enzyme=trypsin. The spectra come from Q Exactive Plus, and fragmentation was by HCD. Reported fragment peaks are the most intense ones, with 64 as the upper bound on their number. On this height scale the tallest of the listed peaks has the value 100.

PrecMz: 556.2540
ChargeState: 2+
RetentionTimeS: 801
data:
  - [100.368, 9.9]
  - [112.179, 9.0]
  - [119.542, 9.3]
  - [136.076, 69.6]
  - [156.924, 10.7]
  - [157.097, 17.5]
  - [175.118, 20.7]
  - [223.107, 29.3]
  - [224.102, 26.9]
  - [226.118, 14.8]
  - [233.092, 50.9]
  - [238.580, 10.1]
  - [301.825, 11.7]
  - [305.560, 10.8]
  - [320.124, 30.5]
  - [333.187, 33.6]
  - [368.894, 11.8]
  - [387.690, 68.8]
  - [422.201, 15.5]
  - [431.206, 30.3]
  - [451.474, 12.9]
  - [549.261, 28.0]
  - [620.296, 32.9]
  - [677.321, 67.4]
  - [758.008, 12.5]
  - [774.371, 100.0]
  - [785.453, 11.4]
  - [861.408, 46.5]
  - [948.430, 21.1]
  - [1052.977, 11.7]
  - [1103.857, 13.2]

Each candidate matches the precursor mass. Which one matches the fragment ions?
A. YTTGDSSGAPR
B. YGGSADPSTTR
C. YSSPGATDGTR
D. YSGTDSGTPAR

The answer is C.

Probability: 0.99
Fragment annotation:
136.08  imm Y
175.12  y1
223.11  a2
226.12  int PGA
233.09  b2-H2O
320.12  b3-H2O
333.19  y3
387.69  y8++
422.20  y9-H2O++
431.21  y9++
549.26  y5
620.30  y6
677.32  y7
774.37  y8
861.41  y9
948.43  y10